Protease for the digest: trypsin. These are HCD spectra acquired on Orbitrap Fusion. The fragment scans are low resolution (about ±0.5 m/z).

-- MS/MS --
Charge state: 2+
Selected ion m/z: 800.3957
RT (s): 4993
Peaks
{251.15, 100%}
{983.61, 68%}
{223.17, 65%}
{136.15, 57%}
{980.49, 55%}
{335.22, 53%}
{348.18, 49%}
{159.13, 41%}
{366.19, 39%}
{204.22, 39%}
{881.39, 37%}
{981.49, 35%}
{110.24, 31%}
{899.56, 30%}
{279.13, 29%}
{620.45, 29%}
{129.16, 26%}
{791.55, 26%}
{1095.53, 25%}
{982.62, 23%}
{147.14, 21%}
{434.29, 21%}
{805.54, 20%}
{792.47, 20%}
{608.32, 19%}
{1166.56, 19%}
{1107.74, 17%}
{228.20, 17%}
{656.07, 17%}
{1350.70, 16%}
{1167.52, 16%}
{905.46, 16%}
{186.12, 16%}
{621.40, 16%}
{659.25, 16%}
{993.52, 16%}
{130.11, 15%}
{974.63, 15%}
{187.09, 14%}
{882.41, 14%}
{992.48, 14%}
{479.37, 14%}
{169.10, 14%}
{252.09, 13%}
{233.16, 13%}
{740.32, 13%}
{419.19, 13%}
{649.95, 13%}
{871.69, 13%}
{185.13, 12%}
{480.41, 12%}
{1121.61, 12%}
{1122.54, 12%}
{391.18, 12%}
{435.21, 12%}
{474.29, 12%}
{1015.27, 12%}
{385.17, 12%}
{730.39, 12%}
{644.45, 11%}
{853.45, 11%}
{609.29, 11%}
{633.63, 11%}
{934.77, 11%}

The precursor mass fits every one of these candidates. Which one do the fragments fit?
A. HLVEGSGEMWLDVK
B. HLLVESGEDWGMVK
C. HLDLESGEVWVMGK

Candidate C. b and y ions matched to peaks: 7 for A, 6 for B and 16 for C.

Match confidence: 0.99
Annotation:
251.15 b2
223.17 a2
980.49 b9
335.22 y3
348.18 b3-H2O
159.13 imm. W
366.19 b3
204.22 y2
881.39 b8
981.49 b9 iso1
620.45 y5
129.16 y1-H2O
791.55 precursor-H2O++
147.14 y1
434.29 y4
608.32 b5
1166.56 b10
1167.52 b10 iso1
905.46 y8
186.12 y2-H2O
882.41 b8 iso1
992.48 y9
479.37 b4
233.16 b2-H2O
1121.61 y10
853.45 a8